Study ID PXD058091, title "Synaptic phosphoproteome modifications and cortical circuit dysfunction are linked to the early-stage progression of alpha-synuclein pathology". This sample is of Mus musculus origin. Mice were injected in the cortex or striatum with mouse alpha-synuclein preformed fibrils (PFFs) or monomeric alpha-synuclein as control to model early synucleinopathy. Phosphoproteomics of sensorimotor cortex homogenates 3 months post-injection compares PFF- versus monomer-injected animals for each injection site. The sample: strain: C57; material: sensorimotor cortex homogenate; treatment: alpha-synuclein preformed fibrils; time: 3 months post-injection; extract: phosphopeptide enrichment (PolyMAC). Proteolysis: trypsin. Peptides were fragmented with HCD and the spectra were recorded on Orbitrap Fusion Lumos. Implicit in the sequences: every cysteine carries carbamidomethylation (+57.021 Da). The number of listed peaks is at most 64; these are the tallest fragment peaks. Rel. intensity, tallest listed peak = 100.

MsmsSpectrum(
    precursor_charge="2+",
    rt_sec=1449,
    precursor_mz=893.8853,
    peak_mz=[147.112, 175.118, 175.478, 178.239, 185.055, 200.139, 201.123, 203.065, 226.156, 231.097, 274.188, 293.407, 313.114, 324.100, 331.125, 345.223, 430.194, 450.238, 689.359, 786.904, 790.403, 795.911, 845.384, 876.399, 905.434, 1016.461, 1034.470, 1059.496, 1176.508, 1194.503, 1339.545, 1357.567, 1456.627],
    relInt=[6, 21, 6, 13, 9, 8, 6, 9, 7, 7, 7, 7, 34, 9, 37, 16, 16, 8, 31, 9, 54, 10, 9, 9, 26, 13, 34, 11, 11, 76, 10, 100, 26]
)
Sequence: DSQVYCEDTGGTEAVR (confidence 0.99)
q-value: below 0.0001
Precursor neutral mass: 1785.756 Da
Peaks accounted for: 175.118 -> y1, 274.188 -> y2, 345.223 -> y3, 689.359 -> y7, 790.403 -> y8, 905.434 -> y9, 1034.470 -> y10, 1194.503 -> y11, 1357.567 -> y12, 1456.627 -> y13, 203.065 -> b2, 331.125 -> b3, 430.194 -> b4, 1016.461 -> y10-H2O, 1176.508 -> y11-H2O, 1339.545 -> y12-H2O, 185.055 -> b2-H2O, 313.114 -> b3-H2O, 231.097 -> internal-TE, 324.100 -> internal-YC